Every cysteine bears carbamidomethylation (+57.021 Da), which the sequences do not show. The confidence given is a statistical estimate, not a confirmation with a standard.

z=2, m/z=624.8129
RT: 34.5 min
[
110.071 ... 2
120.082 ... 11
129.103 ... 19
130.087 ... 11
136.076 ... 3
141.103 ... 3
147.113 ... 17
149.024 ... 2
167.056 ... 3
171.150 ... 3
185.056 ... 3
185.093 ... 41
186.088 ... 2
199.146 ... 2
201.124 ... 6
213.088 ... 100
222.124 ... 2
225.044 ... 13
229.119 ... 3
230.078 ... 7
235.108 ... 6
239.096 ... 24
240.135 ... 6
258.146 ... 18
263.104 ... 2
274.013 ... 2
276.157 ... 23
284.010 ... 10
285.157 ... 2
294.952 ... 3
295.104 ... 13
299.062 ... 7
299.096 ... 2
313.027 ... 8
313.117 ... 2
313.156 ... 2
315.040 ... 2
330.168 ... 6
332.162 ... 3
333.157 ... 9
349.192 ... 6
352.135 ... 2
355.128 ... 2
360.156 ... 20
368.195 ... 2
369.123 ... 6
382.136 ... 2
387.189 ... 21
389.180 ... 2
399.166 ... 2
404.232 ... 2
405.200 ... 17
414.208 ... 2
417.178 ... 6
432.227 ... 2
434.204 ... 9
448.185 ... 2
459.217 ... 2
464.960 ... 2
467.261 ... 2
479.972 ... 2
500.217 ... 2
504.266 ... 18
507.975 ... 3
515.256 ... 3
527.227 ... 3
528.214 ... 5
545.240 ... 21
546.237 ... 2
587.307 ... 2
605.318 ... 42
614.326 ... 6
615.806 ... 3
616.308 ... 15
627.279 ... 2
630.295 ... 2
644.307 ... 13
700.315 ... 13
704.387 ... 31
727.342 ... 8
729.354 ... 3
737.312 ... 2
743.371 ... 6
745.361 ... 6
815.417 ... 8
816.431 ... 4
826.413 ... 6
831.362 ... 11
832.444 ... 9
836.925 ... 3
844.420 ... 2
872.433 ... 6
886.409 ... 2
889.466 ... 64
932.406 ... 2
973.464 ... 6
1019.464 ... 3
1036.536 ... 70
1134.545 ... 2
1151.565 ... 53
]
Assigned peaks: 147.113 [y1 +K], 276.157 [y2 +E], 405.200 [y3 +E], 504.266 [y4 +V], 605.318 [y5 +T], 704.387 [y6 +V], 832.444 [y7 +Q], 889.466 [y8 +G], 1036.536 [y9 +F], 1151.565 [y10 +D], 213.088 [b2 +PD], 360.156 [b3 +F], 417.178 [b4 +G], 545.240 [b5 +Q], 644.307 [b6 +V], 745.361 [b7 +T], 844.420 [b8 +V], 973.464 [b9 +E], 129.103 [y1-H2O], 130.087 [y1-NH3], 258.146 [y2-H2O], 387.189 [y3-H2O], 587.307 [y5-H2O], 815.417 [y7-NH3], 872.433 [y8-NH3], 1134.545 [y10-NH3], 399.166 [b4-H2O], 527.227 [b5-H2O], 528.214 [b5-NH3], 627.279 [b6-NH3], 727.342 [b7-H2O], 826.413 [b8-H2O], 185.093 [a2], 332.162 [a3], 616.308 [a6], 816.431 [a8], 615.806 [p-H2O²⁺], 186.088 [internal-GQ], 201.124 [internal-VT], 229.119 [internal-VE], 235.108 [internal-DF-CO], 263.104 [internal-DF], 285.157 [internal-GQV], 330.168 [internal-TVE], 333.157 [internal-FGQ], 432.227 [internal-FGQV], 448.185 [internal-DFGQ], 120.082 [imm. F]
Proposed peptide: PDFGQVTVEEK (0.99)
Modified residues: none | Intensity explained: 77% | Cleavages seen: 10 of 10 | Species: Homo sapiens | Measured neutral mass: 1247.611 Da | Residues the ladder does not order: none

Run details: Source organism: Homo sapiens. The fragments were produced by HCD.